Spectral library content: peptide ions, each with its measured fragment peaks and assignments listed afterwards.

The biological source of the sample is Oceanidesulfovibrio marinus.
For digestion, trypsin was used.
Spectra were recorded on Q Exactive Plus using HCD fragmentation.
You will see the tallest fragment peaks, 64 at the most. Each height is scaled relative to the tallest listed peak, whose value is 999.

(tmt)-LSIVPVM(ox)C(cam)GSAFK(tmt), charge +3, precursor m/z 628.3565
120.081	115	Imm-F
133.043	68	Imm-C(cam)
136.076	38	?
165.069	86	?
169.133	116	int(VP-CO)
182.081	48	?
185.128	26	?
197.128	129	int(VP)
217.064	31	?
218.059	31	int(C(cam)G)
220.172	34	?
230.170	183	intact tag
240.080	105	?
253.118	37	?
280.165	22	?
287.081	44	int(C(cam)GS-H2O)
305.091	45	int(C(cam)GS)
308.073	77	int(M(ox)C(cam))
321.723	43	?
343.254	50	b1
344.163	279	int(PVM(ox))
361.191	31	?
365.094	28	int(M(ox)C(cam)G)
370.249	121	?
376.275	376	y1
377.238	86	?
413.185	23	?
430.286	101	b2
458.279	28	?
490.319	68	?
515.302	369	?
515.338	28	?
515.372	49	a3
523.344	421	y2
525.359	38	b3-H2O
543.370	348	b3
561.354	30	?
589.315	28	y9-CH4SO²⁺
594.381	230	y3
596.384	93	?
600.391	274	?
614.443	47	a4
618.376	153	?
621.314	38	y9²⁺
641.435	38	?
642.438	999	b4
642.529	21	?
681.413	150	y4
720.418	24	y5-H2O
738.434	206	y5
745.376	34	?
762.377	29	?
763.383	71	?
777.360	30	?
810.568	33	a6
838.560	181	b6
864.445	26	?
875.462	44	?
876.466	83	?
880.456	26	y6-H2O
890.447	47	?
898.465	170	y6
981.503	38	y7-CH4SO
985.596	50	b7
Estimated confidence: almost certain

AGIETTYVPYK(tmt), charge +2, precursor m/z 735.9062
136.076	39	Imm-Y
143.118	21	?
169.133	122	?
171.113	27	?
173.149	19	?
175.119	21	?
176.159	21	?
184.090	54	?
184.101	49	?
195.076	18	?
197.128	169	?
212.102	26	?
213.087	29	?
227.103	28	?
229.166	20	?
230.170	330	intact tag
242.149	60	b3
243.133	26	?
248.180	19	?
296.124	17	?
296.196	55	?
311.171	20	?
314.133	22	?
325.186	18	?
326.170	20	?
330.270	30	?
341.145	22	?
343.196	29	a4
348.154	34	?
371.192	38	b4
375.166	22	?
375.272	17	?
376.275	424	y1
390.165	24	?
393.211	23	?
410.239	66	?
454.228	19	b5-H2O
473.328	146	?
477.195	23	?
507.223	19	?
531.806	35	?
536.306	169	?
537.265	27	?
539.339	56	y2
555.276	34	b6-H2O
560.360	112	?
578.259	19	?
579.261	29	?
607.344	144	?
635.388	37	?
636.391	999	y3
645.374	37	?
673.444	58	?
692.378	31	?
700.326	26	?
703.370	30	?
717.372	26	?
718.376	500	?
836.509	36	?
898.525	84	y5
999.571	51	y6
1062.603	115	?
1100.621	32	y7
1176.651	24	?
Estimated confidence: almost certain

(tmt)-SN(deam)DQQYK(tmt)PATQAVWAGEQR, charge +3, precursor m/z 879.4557
110.071	38	?
175.119	211	y1
176.159	37	?
219.856	44	?
219.869	50	?
219.939	64	?
219.953	67	?
220.023	42	?
220.035	45	?
230.170	394	intact tag
248.180	142	?
286.150	65	y2-NH3
303.177	581	y2
317.202	125	b1
335.212	205	?
376.273	70	?
431.224	37	?
432.228	999	b2
489.240	68	y4
547.255	454	b3
560.278	84	y5
648.354	132	?
657.331	35	y12²⁺
661.848	41	?
662.350	914	b7²⁺
746.352	67	y6
746.392	78	b9²⁺
796.917	74	b10²⁺
803.373	62	b5
830.896	73	?
835.962	96	y13²⁺
839.905	116	?
845.420	48	y7
847.505	429	?
860.947	91	b11²⁺
864.787	89	?
873.451	170	precursor-H2O³⁺
892.470	45	?
896.465	131	b12²⁺
916.469	90	y8
917.990	52	?
945.590	50	?
946.002	184	b13²⁺
966.431	35	b6
1037.033	61	y16-NH3²⁺
1039.037	62	b14²⁺
1044.520	60	y9
1045.549	295	y16²⁺
1074.554	52	b15²⁺
1094.553	39	b16-NH3²⁺
1102.558	40	?
1103.066	454	b16²⁺
1103.566	671	b16²⁺+i
1137.569	36	?
1145.568	74	y10
1160.578	119	y18²⁺
1167.586	178	b17²⁺
1204.091	65	?
1231.109	40	?
1231.603	83	?
1239.609	129	?
1240.116	244	?
1313.659	430	y12
1323.690	51	b7
Estimated confidence: almost certain

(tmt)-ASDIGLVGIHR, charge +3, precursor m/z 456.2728
110.071	238	Imm-H
112.087	30	Imm-R-NH3
120.081	85	?
136.075	32	?
143.118	101	int(IG-CO)
155.093	20	?
156.076	23	?
156.593	33	y2²⁺
158.092	39	y1-NH3
171.113	40	int(IG)
171.149	22	?
175.119	356	y1
183.149	23	?
185.165	81	?
222.122	42	?
230.113	34	?
230.170	145	intact tag
241.645	113	y4²⁺
247.196	23	?
248.180	120	?
249.122	24	?
251.150	30	int(IH)
252.146	45	?
272.171	21	?
291.179	186	y5²⁺
293.113	42	?
295.151	69	y2-NH3
301.207	31	b1
308.172	33	int(GIH)
308.678	27	?
312.177	129	y2
337.189	29	?
343.253	47	?
376.232	20	y7²⁺
376.275	89	?
388.239	31	b2
425.261	88	y3
431.281	21	?
432.774	22	y8²⁺
438.342	54	?
447.247	32	?
465.256	55	y4-NH3
482.283	999	y4
486.302	31	?
490.319	23	?
491.315	24	?
503.266	679	b3
505.281	82	?
531.270	29	?
532.313	25	?
581.351	503	y5
590.370	29	?
605.364	22	?
605.861	27	?
616.350	103	b4
618.365	70	?
661.407	27	?
672.367	30	?
673.371	918	b5
681.363	26	?
694.435	55	y6
751.456	109	y7
758.460	106	a6
786.455	309	b6
Estimated confidence: almost certain

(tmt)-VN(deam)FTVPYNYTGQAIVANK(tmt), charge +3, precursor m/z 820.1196
101.071	34	Imm-Q
110.071	39	?
136.076	192	Imm-Y
159.076	30	int(TG)
185.165	31	?
186.087	74	int(GQ)
200.103	39	int(QA)
230.170	242	intact tag
233.128	64	int(PY-CO)
250.119	31	int(YN-CO)
257.124	102	int(GQA)
261.123	69	int(PY)
265.118	32	int(YT)
278.113	41	int(YN)
287.134	95	int(TGQ)
329.237	37	b1
347.171	39	?
358.171	59	int(TGQA)
375.166	300	int(PYN)
376.275	244	y1
444.265	75	b2
444.755	33	?
450.198	29	int(YTGQ)
490.318	455	y2
510.234	48	?
538.229	75	int(PYNY)
544.328	31	y3-NH3
561.355	680	y3
583.306	35	?
591.332	38	b3
594.255	29	?
621.265	37	?
639.277	43	int(PYNYT)
643.395	43	y4-NH3
660.423	754	y4
664.839	162	?
674.370	35	b4-H2O
692.381	228	b4
706.854	37	?
713.323	49	?
715.368	49	?
720.373	38	?
747.424	50	?
763.454	86	a5
773.438	101	b5-H2O
773.508	337	y5
777.398	70	?
790.464	128	?
791.450	999	b5
799.398	31	?
807.330	32	?
824.356	88	?
834.417	30	?
834.912	34	?
843.422	200	?
844.544	166	y6
878.369	34	?
895.391	52	?
1029.625	87	y8
1051.567	103	b7
1130.673	44	y9
1165.609	141	b8
1328.671	70	b9
1429.721	30	b10
Estimated confidence: almost certain